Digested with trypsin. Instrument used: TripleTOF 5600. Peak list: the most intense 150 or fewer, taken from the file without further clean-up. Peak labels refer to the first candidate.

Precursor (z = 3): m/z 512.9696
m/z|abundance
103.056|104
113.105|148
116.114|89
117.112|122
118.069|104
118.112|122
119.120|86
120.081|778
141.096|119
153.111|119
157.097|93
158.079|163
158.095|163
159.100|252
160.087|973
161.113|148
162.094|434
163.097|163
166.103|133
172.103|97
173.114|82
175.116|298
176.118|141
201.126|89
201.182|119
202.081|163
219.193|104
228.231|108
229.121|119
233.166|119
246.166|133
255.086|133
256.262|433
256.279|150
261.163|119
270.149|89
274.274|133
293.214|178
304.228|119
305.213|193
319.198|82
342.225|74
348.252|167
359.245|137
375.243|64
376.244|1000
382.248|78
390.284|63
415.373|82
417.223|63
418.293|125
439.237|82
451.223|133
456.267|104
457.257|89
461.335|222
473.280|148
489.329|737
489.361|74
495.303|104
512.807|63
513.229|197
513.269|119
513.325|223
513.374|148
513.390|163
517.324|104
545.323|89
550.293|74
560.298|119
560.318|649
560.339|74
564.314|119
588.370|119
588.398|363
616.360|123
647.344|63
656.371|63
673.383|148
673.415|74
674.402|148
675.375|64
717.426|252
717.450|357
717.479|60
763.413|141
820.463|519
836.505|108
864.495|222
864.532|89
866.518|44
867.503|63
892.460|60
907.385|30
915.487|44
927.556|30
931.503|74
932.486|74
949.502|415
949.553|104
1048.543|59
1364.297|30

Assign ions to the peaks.
175.116 (y1), 359.245 (y3), 473.280 (y4), 560.318 (y5), 673.383 (y6), 820.463 (y7), 949.502 (y8), 376.244 (b1), 489.329 (b2), 588.398 (b3), 717.450 (b4), 864.495 (b5), 158.095 (y1-17), 656.371 (y6-17), 931.503 (y8-18), 932.486 (y8-17), 348.252 (a1), 461.335 (a2), 305.213 (cleaved tag), 113.105 (tag reporter), 116.114 (tag reporter), 117.112 (tag reporter), 118.112 (tag reporter), 119.120 (tag reporter)

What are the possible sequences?
(+304.21)-AIVEFLSNLAR, 0.99

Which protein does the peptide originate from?
Chromatin assembly factor 1 subunit B (Chaf1b, Q9D0N7), residues 54 to 64.